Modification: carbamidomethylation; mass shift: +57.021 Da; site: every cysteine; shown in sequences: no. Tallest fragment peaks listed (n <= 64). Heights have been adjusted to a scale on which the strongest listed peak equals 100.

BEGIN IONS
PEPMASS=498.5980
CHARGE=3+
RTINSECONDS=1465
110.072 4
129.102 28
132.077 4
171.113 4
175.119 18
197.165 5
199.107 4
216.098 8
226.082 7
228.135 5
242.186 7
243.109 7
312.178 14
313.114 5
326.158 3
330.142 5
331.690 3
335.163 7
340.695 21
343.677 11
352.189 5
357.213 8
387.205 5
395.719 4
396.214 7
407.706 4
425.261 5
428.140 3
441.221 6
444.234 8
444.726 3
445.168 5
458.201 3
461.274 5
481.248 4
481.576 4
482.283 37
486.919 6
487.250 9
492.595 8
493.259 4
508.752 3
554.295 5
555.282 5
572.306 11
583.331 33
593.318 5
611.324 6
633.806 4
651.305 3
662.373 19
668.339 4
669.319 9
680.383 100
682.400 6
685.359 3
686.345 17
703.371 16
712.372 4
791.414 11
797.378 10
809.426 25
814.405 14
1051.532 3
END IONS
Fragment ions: immonium H (110.07), int GI (171.11), y1 (175.12), int PT (199.11), int SQ (216.10), b2 (242.19), int QN (243.11), y2 (312.18), int SQN (330.14), y6-18(2+) (331.69), b6-17(2+) (335.16), y6(2+) (340.70), b6(2+) (343.68), b3 (357.21), y7-18(2+) (395.72), y7-17(2+) (396.21), b7(2+) (407.71), y3 (425.26), int N[Deamidated]SQN (445.17), int SQNQ (458.20), y4 (482.28), precursor-18(3+) (492.60), b5-18 (554.30), b5-17 (555.28), b5 (572.31), y5 (583.33), y6-18 (662.37), b6-18 (668.34), b6-17 (669.32), y6 (680.38), b6 (686.35), y7-17 (791.41), b7-17 (797.38), b7 (814.41)
Matches:
  KIN[Deamidated]SQNQPTGIHR: highly likely
  KINSQ[Deamidated]NQPTGIHR: less likely
Molecular formula: C62H104N22O21 | Calculated monoisotopic mass: 1492.7746 Da | Error: -1.7 ppm | Bonds covered: 10 of 12 | Protein: Inositol polyphosphate 5-phosphatase OCRL (OCRL, Q01968) | Species: Homo sapiens | Measured neutral mass: 1492.772 Da | Stretches of unproven order: K1-I2, S4-Q5

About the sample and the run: Organism(s): Homo sapiens. Protein cleavage by trypsin. Fragmentation | HCD.